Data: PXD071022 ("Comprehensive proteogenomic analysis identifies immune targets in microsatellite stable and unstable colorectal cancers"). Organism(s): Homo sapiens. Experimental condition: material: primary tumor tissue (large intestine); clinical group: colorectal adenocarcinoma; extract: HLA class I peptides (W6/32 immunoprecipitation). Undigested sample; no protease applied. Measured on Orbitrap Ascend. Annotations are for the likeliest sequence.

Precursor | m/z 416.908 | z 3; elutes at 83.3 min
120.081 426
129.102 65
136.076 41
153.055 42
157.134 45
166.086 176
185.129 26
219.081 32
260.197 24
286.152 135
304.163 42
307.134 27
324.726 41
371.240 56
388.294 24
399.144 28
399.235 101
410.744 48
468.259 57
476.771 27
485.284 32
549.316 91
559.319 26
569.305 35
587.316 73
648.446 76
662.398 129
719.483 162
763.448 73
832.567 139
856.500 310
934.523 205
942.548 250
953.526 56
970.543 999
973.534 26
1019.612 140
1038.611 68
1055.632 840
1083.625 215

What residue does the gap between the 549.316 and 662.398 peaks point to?
The step is 113.082; leucine or isoleucine (L/I) has residue mass 113.084 and matches it.

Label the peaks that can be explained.
y1 at 166.086, y4 at 549.316, y5 at 662.398, y6 at 763.448, b2 at 286.152, b3 at 399.235, b5 at 587.316, b7 at 856.500, b8 at 970.543, b9 at 1083.625, b4-H2O at 468.259, b5-H2O at 569.305, b8-NH3 at 953.526, b8-H2O++ at 476.771, a3 at 371.240, a5 at 559.319, a8 at 942.548, a9 at 1055.632, int. TLRN at 485.284, Imm-F at 120.081

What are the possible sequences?
RELSTLRNLF
Assignment confidence: 99%
Competing matches: none close

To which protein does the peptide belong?
CCAAT/enhancer-binding protein beta (CEBPB, P17676), residues 322 to 331.

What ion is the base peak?
m/z 970.543 is assigned as b8, that is, the first 8 residues (RELSTLRN), charge 1+.

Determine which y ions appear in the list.
y1, y4, y5 and y6.

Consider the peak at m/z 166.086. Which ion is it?
The peak at m/z 166.086 comes from y1, that is, the last residue (F), charge 1+.